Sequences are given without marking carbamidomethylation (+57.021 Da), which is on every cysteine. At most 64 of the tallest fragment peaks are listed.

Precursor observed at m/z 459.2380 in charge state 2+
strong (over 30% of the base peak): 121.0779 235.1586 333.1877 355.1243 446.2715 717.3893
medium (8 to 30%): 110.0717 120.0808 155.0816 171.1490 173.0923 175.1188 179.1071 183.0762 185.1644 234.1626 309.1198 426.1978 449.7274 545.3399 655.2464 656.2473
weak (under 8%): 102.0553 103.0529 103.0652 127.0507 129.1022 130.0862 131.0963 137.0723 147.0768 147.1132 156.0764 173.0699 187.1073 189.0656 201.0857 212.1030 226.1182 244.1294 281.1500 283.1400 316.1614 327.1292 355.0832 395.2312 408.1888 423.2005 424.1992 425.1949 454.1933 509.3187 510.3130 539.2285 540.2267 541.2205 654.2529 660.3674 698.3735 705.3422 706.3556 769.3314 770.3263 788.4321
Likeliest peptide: EAGDVIGTR, secure
Modifications: none
Precursor error: +0.0 ppm
Matched intensity: 38%
Explained peaks:
  102.0553 a_1
  173.0923 a_2
  175.1188 y_1
  183.0762 b_2-H2O
  201.0857 b_2
  316.1614 y_3-NH3
  333.1877 y_3
  355.1243 b_4-H2O
  446.2715 y_4
  454.1933 b_5-H2O
  545.3399 y_5
  660.3674 y_6
  717.3893 y_7
  788.4321 y_8

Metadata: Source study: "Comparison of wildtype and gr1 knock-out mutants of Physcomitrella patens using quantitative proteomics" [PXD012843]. Source species: Physcomitrium patens. Sample details: material: protonema; treatment: low light; mixed genotypes: wild type background (plastid roGFP2 sensor line) and gr1 knockout. Digested with trypsin. Instrument used: Q Exactive. Fragmentation used: HCD.